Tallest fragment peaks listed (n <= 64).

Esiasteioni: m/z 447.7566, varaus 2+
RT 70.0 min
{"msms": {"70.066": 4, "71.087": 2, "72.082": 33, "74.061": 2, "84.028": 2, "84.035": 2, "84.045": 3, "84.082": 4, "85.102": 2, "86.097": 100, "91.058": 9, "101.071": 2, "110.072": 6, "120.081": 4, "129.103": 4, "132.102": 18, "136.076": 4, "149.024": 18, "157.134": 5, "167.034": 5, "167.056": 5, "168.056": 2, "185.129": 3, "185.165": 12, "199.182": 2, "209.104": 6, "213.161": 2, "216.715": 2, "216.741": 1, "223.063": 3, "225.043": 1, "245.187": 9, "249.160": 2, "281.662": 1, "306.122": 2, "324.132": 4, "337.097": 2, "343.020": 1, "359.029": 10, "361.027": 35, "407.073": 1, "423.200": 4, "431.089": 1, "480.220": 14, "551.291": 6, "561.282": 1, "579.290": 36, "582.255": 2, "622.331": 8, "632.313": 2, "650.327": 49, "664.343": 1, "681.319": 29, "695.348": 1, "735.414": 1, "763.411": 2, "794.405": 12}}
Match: HADVGVALL 99%
Modified residues: none
Theoretical neutral mass: 893.4971 Da
Precursor error: +1.8 ppm
Explained intensity: 60%
Backbone bonds with an ion: 7 of 8
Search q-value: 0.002
Neutral mass: 893.499 Da
Fragment ions: 72.082 -> V immonium, 86.097 -> L/I immonium, 110.072 -> H immonium, 132.102 -> y1, 157.134 -> AL-28 internal, 185.129 -> AL internal, 209.104 -> b2, 245.187 -> y2, 306.122 -> b3-18, 324.132 -> b3, 423.200 -> b4, 480.220 -> b5, 561.282 -> b6-18, 579.290 -> b6, 622.331 -> a7, 632.313 -> b7-18, 650.327 -> b7, 735.414 -> a8, 763.411 -> b8

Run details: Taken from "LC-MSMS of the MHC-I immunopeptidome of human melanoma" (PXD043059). The sample derives from Homo sapiens. Experimental condition: extract: MHC class I immunoprecipitated peptides. Measurement was carried out with no protease digestion. Analysis was carried out on orbitrap.